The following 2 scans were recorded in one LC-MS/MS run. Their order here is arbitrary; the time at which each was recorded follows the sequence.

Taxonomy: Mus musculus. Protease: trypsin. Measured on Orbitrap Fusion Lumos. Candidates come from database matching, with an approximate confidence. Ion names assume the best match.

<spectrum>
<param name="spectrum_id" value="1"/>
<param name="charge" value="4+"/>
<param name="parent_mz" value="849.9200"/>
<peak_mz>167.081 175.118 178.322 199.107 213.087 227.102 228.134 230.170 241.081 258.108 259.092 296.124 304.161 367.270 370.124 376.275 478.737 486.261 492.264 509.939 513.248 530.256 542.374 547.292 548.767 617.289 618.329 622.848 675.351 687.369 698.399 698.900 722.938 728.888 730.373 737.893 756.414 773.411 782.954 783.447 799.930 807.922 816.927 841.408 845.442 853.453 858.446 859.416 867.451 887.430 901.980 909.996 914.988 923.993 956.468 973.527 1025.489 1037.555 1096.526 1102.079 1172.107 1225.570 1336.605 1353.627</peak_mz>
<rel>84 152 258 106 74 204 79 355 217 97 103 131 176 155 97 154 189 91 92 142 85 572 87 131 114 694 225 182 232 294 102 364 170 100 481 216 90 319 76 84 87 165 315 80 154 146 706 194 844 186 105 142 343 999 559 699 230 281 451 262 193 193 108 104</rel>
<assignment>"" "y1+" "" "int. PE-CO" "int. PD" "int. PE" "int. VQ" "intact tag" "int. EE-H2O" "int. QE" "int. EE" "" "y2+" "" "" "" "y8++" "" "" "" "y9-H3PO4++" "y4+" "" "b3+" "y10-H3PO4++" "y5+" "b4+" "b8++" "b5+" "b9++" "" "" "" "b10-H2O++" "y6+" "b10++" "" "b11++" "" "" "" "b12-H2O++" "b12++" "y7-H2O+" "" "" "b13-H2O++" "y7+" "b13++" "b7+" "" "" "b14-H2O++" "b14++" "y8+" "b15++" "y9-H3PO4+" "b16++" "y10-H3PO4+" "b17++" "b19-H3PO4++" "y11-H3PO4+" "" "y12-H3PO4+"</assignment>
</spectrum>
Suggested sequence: (+229.16)-TSEAGPDK(+229.16)ETASTLVQEAS(+79.97)PELSPEER
How sure: confident, 99%
tR = 53.6 min

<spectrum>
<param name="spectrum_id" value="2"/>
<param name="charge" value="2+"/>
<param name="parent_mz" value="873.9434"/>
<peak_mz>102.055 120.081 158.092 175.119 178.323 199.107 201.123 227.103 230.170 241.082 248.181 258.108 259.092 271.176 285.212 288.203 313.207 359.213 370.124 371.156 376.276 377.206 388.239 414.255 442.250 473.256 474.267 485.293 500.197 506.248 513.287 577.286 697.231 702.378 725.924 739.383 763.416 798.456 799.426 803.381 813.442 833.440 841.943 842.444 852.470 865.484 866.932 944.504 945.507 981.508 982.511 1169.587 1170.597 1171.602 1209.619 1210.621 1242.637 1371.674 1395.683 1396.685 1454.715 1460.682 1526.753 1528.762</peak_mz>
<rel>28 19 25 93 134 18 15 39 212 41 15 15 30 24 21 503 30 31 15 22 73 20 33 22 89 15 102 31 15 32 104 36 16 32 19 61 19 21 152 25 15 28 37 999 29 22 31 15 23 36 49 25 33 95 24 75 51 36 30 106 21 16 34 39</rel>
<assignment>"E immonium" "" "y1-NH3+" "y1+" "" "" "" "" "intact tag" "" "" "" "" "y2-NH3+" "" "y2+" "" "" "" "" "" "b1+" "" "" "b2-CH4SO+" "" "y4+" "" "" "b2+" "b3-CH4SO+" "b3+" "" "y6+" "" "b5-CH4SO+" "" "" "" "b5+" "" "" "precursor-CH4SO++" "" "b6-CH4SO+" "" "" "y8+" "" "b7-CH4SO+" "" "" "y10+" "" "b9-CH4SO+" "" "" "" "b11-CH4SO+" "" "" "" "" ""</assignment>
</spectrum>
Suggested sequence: (+229.16)-M(+15.99)EAPEIELDADLR
How sure: confident, 99%
tR = 57.0 min